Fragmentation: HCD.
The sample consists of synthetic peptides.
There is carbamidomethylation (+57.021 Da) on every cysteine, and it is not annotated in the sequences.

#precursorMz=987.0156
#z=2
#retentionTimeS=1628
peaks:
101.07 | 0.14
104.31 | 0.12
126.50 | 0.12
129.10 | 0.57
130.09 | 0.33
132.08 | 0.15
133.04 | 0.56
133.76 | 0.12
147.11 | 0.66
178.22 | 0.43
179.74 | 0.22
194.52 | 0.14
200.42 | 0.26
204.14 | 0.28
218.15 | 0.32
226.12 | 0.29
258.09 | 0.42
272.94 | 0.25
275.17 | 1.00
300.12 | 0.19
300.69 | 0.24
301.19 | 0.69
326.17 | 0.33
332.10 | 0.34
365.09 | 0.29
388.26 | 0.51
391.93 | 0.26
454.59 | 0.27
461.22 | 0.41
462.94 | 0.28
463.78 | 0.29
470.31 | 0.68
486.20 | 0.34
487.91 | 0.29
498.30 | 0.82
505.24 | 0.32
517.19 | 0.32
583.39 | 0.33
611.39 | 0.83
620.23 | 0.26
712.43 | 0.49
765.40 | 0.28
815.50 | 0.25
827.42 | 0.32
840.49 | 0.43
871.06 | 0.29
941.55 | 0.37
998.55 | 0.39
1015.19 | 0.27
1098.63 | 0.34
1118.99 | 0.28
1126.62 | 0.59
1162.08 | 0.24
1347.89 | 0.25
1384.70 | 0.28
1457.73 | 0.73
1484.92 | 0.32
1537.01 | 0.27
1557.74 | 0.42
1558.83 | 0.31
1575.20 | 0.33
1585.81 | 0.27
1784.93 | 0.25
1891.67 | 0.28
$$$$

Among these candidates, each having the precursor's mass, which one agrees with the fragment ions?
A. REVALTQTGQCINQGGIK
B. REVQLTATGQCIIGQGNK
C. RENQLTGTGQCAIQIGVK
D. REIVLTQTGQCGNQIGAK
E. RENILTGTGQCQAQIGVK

D - REIVLTQTGQCGNQIGAK.

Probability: 99%
Marked peaks: 147.11 -> y1, 218.15 -> y2, 275.17 -> y3, 388.26 -> y4, 498.30 -> b4, 611.39 -> b5, 712.43 -> b6, 840.49 -> b7, 941.55 -> b8, 998.55 -> b9, 1126.62 -> b10, 1457.73 -> b13, 129.10 -> y1-H2O, 130.09 -> y1-NH3, 470.31 -> a4, 583.39 -> a5, 1098.63 -> a10, 332.10 -> internal CGN, 101.07 -> Imm-Q, 133.04 -> Imm-C(cam)